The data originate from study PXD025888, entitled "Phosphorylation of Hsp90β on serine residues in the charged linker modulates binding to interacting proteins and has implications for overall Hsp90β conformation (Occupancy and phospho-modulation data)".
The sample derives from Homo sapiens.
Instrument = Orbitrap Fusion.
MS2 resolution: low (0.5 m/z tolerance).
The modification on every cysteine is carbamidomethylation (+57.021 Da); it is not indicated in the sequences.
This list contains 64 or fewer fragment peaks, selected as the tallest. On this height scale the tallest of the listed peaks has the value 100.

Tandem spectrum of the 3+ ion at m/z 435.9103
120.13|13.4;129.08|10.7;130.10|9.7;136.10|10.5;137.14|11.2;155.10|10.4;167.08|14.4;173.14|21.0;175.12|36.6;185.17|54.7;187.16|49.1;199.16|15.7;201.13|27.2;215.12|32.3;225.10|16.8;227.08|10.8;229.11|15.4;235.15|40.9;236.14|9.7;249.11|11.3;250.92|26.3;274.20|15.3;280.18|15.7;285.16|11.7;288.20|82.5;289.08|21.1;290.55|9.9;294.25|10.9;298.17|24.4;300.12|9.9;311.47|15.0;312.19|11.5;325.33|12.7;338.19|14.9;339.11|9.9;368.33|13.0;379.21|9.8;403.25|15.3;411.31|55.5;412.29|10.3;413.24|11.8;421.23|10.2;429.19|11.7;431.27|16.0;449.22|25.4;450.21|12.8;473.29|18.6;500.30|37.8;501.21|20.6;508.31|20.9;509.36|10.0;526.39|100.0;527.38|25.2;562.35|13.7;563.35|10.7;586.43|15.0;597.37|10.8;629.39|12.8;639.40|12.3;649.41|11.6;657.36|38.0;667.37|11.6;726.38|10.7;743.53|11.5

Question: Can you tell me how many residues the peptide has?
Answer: A total of 11 residues.

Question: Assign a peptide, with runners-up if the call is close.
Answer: LQHSNSLDLLR[Label:13C(6)15N(4)] [very high]

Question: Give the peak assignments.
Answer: 185.17 -> y1, 298.17 -> y2, 379.21 -> b3, 411.31 -> y3, 412.29 -> y3+i, 526.39 -> y4, 527.38 -> y4+i, 639.40 -> y5, 667.37 -> b6, 726.38 -> y6

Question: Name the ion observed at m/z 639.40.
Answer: The m/z 639.40 peak is y5, meaning the last 5 residues (LDLLR), charge 1+.

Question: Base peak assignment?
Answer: Identity of m/z 526.39: y4 - the last 4 residues (DLLR), charge 1+.